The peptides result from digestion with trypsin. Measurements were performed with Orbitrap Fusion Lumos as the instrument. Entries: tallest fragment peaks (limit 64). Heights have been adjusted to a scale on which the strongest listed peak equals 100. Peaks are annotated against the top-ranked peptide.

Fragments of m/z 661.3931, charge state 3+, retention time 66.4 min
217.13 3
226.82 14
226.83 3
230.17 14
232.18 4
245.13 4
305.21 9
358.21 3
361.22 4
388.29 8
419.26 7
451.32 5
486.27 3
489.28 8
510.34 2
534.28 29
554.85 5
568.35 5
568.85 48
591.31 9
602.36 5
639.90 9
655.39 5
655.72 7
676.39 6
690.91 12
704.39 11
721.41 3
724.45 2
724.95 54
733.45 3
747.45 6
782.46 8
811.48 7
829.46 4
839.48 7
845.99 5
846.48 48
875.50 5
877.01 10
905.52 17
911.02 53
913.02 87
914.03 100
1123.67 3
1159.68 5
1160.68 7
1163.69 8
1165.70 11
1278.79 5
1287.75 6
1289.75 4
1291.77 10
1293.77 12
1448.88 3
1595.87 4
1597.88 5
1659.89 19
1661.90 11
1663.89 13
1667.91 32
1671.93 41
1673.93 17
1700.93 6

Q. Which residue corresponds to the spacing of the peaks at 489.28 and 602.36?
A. Gap of 113.08 observed, consistent with residue mass 113.08 for leucine or isoleucine (L/I).

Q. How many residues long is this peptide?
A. A total of 12 residues.

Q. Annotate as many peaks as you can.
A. 724.95 -> y10 2+, 846.48 -> y7, 568.85 -> b5 2+, 534.28 -> b2, 690.91 -> b7 2+, 704.39 -> b4, 639.90 -> y8 2+, 305.21 -> whole tag, 591.31 -> b3, 782.46 -> y11 2+, 489.28 -> y4, 419.26 -> b1, 811.48 -> b9 2+, 655.72 -> precursor-NH3 3+, 676.39 -> a4, 747.45 -> b8 2+, 1278.79 -> y8, 845.99 -> b10-H2O 2+, 655.39 -> precursor-H2O 3+, 602.36 -> y5, 829.46 -> y7-NH3, 361.22 -> y3, 486.27 -> internal PFIQ, 1448.88 -> y10, 358.21 -> internal PFI

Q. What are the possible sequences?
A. [+304.2071]-NDGIK[+304.2071]PFIQSVR
Reliability: confident

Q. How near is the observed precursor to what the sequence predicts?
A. Theory gives m/z 661.3941; the error is then -1.6 ppm.

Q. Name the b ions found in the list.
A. b1, b2, b3, b4, b5, b7, b8 and b9.

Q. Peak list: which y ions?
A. y3, y4, y5, y7, y8, y10 and y11.

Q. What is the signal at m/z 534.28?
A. The peak at m/z 534.28 is assigned to b2, which represents the first 2 residues (ND), charge 1+.